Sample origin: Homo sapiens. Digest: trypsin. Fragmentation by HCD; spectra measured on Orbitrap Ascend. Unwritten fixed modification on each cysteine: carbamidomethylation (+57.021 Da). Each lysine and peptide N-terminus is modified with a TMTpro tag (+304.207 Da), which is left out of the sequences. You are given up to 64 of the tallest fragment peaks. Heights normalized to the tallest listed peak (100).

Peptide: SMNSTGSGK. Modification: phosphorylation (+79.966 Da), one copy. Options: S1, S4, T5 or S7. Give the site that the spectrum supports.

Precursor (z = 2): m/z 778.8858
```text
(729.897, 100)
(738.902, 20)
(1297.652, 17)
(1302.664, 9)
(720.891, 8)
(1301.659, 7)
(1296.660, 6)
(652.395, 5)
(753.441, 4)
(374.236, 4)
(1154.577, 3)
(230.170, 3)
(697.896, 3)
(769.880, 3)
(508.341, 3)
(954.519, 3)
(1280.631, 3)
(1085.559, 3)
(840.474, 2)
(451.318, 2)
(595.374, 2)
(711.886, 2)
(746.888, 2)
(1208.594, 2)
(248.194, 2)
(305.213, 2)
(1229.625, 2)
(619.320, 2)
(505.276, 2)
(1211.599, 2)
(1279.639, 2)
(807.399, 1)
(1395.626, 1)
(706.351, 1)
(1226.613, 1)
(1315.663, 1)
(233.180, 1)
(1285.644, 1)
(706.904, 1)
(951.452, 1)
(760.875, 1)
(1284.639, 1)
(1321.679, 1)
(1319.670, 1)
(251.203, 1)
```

The modification lies on S1, hence S(ph)MNSTGSGK. y6 at 840.474, y7 at 954.519 and y8 at 1085.559: consistent with S1, not with S4. The assignment to S1 agrees with y5 at 753.441, y7 at 954.519 and y8 at 1085.559, while the assignment to T5 does not. y4 at 652.395, y5 at 753.441 and y7 at 954.519: consistent with S1, not with S7.

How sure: very high, 99%
Peaks accounted for:
precursor-H3PO4²⁺ 729.90
y4 652.40
y5 753.44
precursor-H2O²⁺ 769.88
y2 508.34
y7 954.52
y8 1085.56
y6 840.47
y1 451.32
y3 595.37
intact tag 305.21
b3-H3PO4 619.32
b2-H3PO4 505.28
b5-H3PO4 807.40
b4-H3PO4 706.35
b7-H3PO4 951.45